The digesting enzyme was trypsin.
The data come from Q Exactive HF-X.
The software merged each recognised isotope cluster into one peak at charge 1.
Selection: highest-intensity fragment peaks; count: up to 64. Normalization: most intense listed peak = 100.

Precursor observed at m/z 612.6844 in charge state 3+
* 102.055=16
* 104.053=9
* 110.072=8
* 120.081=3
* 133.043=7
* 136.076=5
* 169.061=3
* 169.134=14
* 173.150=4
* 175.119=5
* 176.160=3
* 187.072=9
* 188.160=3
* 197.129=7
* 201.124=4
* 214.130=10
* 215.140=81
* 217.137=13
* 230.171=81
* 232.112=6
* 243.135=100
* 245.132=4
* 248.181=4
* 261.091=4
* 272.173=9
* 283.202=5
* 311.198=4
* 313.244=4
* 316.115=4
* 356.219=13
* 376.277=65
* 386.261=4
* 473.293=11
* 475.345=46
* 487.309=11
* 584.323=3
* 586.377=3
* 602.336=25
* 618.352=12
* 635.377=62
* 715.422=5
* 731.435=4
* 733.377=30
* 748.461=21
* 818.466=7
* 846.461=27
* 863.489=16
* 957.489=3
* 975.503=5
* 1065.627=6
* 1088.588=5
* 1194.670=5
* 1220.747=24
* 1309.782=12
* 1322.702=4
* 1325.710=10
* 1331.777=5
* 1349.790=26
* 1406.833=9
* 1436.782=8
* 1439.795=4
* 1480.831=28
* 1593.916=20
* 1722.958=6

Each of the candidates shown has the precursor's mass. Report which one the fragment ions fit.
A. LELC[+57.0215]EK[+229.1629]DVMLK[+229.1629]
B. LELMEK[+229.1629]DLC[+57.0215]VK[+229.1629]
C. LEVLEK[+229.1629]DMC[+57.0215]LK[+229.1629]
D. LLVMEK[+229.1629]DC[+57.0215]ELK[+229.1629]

Answer: B
Totals of matched b and y ions: 6 for A, 13 for B, 5 for C and 2 for D.

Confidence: 0.99
Peak annotations:
  102.055 E immonium
  104.053 M immonium
  133.043 C(cam) immonium
  215.140 a2+
  217.137 internal LM-CO
  230.171 tag ion
  243.135 b2+
  245.132 internal LM
  261.091 internal ME
  356.219 b3+
  376.277 y1+
  473.293 internal K[+229.1629]D
  475.345 y2+
  487.309 internal EK[+229.1629]
  584.323 internal EK[+229.1629]D-H2O
  586.377 internal K[+229.1629]DL
  602.336 internal EK[+229.1629]D
  618.352 y3-NH3+
  635.377 y3+
  715.422 internal EK[+229.1629]DL
  731.435 y4-NH3+
  733.377 internal MEK[+229.1629]D
  748.461 y4+
  846.461 y5-NH3+
  863.489 y5+
  1088.588 b7+
  1220.747 y6+
  1331.777 y7-H2O+
  1349.790 y7+
  1480.831 y8+
  1593.916 y9+
  1722.958 y10+